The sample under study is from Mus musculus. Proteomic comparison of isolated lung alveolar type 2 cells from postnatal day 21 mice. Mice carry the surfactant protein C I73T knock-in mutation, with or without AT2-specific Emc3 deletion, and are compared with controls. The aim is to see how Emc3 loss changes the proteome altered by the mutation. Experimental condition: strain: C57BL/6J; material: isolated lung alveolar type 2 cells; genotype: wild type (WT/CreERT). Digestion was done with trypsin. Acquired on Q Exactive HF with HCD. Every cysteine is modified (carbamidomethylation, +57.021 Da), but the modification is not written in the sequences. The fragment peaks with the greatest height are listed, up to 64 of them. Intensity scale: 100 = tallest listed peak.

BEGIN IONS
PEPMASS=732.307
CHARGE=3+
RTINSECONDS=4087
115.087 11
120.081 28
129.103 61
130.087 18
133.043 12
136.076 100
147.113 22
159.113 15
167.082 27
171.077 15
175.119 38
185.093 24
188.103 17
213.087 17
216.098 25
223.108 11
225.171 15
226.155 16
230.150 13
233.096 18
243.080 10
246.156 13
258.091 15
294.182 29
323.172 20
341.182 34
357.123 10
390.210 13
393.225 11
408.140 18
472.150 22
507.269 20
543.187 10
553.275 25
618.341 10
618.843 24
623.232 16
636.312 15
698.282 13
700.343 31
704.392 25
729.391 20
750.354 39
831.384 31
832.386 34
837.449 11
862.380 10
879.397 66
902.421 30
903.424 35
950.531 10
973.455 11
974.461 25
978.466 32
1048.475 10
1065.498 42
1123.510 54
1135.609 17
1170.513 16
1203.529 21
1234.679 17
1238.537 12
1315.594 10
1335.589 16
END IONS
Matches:
1) NTYEDPCSYSVENENFAR (prob. 99%)
Modified residues: only the fixed ones | Matched intensity: 35% | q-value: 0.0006 | Source protein: Mucin-2 (Muc5b, E9Q5I3) | Taxon: Mus musculus | Observed mass: 2193.899 Da
Peak labels:
- y1, 175.119
- y2, 246.156
- y3, 393.225
- y4, 507.269
- y5, 636.312
- y6, 750.354
- y7, 879.397
- y8, 978.466
- y9, 1065.498
- y11, 1315.594
- b2, 216.098
- b5, 623.232
- y9-17, 1048.475
- a2, 188.103
- YED internal, 408.140
- imm. F, 120.081
- imm. C(cam), 133.043
- imm. Y, 136.076
Likely also present: EMNDAAMFYTNR (2+), giving y3 390.210, y4 553.275, y5 700.343, y6 831.384, y7 902.421, y8 973.455